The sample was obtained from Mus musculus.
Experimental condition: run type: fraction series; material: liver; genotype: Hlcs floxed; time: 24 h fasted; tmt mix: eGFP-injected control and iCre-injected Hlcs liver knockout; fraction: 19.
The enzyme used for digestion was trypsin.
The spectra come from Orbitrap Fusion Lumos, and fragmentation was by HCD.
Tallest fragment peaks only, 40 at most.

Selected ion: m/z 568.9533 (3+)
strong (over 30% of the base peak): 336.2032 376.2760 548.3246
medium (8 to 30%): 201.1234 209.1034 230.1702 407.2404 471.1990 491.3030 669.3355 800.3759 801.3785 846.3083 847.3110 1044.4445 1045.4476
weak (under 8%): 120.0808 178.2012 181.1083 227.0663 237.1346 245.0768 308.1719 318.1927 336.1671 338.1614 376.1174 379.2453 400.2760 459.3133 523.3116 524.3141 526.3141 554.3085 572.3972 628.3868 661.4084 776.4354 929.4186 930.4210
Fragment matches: y1 at 376.2760; y2 at 491.3030; y3 at 548.3246; y4 at 661.4084; y5 at 776.4354; b3 at 336.2032; b4 at 407.2404; b5 at 554.3085; b6 at 669.3355; b7 at 800.3759; b8 at 929.4186; b9 at 1044.4445; b3-H2O at 318.1927; a4 at 379.2453; a5 at 526.3141; internal HA-CO at 181.1083; internal HA at 209.1034; internal ED-H2O at 227.0663; internal VH at 237.1346; internal ED at 245.0768; internal VHA at 308.1719; internal DME at 376.1174; internal HAFD at 471.1990; imm(F) at 120.0808; tag ion at 230.1702
Peptide: VVHAFDMEDLGDK(tmt) (0.99)
Modifications: a TMT 6/10/11-plex tag on K13; Monoisotopic mass: 1703.8392 Da; Share of listed intensity explained: 80%; Bond coverage: 10 of 12; Protein: CDGSH iron-sulfur domain-containing protein 1 (Cisd1, Q91WS0); Measured neutral mass: 1703.838 Da; Residues whose order the peaks leave open: V1-H3